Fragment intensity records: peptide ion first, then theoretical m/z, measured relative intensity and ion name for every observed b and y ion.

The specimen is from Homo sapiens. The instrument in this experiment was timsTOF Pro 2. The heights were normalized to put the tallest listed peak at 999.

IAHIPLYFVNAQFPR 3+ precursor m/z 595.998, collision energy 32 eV
272.172	620	y(2)
322.187	393	b(3)
435.271	317	b(4)
547.299	549	y(4)
618.336	455	y(5)
645.408	469	b(6)
732.379	492	y(6)
808.472	999	b(7)
831.447	426	y(7)
955.540	346	b(8)
978.516	350	y(8)
1054.608	601	b(9)
1514.815	549	b(13)

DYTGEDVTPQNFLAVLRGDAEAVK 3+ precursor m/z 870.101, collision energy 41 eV
279.098	973	b(2)
564.822	719	y(11) 2+
681.236	761	b(6)
694.898	916	y(13) 2+
864.476	999	y(16) 2+
881.352	186	b(8)
914.999	854	y(17) 2+
1022.047	487	y(19) 2+
1057.600	264	y(10)
1086.568	316	y(20) 2+
1115.079	487	y(21) 2+
1165.603	285	y(22) 2+

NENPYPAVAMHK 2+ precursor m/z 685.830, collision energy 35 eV
244.093	786	b(2)
618.252	999	b(5)
656.355	450	y(6)
753.408	868	y(7)
1013.524	712	y(9)
1127.567	917	y(10)

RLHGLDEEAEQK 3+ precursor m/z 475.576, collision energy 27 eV
232.640	674	b(4) 2+
270.192	560	b(2)
275.171	742	y(2)
346.696	999	b(6) 2+
404.214	767	y(3)
407.251	153	b(3)
464.273	571	b(4)
475.251	357	y(4)
475.738	392	b(8) 2+
511.257	553	b(9) 2+
575.778	521	b(10) 2+
577.357	571	b(5)
604.294	271	y(5)
639.807	364	b(11) 2+
692.384	410	b(6)
733.336	278	y(6)
821.426	321	b(7)
848.363	318	y(7)
950.469	450	b(8)
1018.469	360	y(9)
1155.528	43	y(10)

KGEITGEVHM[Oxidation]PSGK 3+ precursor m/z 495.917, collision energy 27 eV
386.195	573	y(7) 2+
388.219	595	y(4)
428.250	606	b(4)
476.248	589	b(9) 2+
529.298	870	b(5)
529.750	62	y(10) 2+
535.254	769	y(5)
549.766	870	b(10) 2+
670.319	881	b(13) 2+
672.313	387	y(6)
679.324	690	y(13) 2+
715.362	999	b(7)
771.382	606	y(7)
814.430	326	b(8)
951.489	892	b(9)
957.446	674	y(9)
1058.494	814	y(10)
1098.525	399	b(10)